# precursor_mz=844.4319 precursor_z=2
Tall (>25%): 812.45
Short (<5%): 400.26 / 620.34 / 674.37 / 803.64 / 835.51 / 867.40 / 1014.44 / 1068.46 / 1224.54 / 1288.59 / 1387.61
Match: [+229.1629]-AVGYSC[+57.0215]M[+15.9949]PSNK[+229.1629]
Reliability: good, 90%
PTMs: a TMT 6/10/11-plex tag on the N-terminus, carbamidomethylation on C6, oxidation on M7 and a TMT 6/10/11-plex tag on K11
Calculated monoisotopic mass: 1686.8475 Da
Precursor mass error: +1.0 ppm
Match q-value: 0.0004
Protein: Nucleoporin p54 (NUP54, Q7Z3B4)
Taxon: Homo sapiens
Observed mass: 1686.849 Da
Peak annotations:
400.26,b2
620.34,b4
674.37,y4
803.64,y5-H2O
867.40,b6
1014.44,b7
1068.46,y7
1288.59,y9
1387.61,y10

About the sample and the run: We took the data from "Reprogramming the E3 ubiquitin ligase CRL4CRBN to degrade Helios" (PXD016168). Species: Homo sapiens. Sample conditions: run type: fraction series; strain: Jurkat; material: cells; health: T-cell acute lymphoblastic leukemia cell line; time: 4 hours; tmt channels: vehicle (DMSO) x3, ALV1 1 µM, ALV2 1 µM; fraction: 2. Protein cleavage by trypsin. The spectra come from Orbitrap Fusion Lumos, and fragmentation was by CID. Low-resolution MS/MS; allow 0.5 m/z on fragment masses.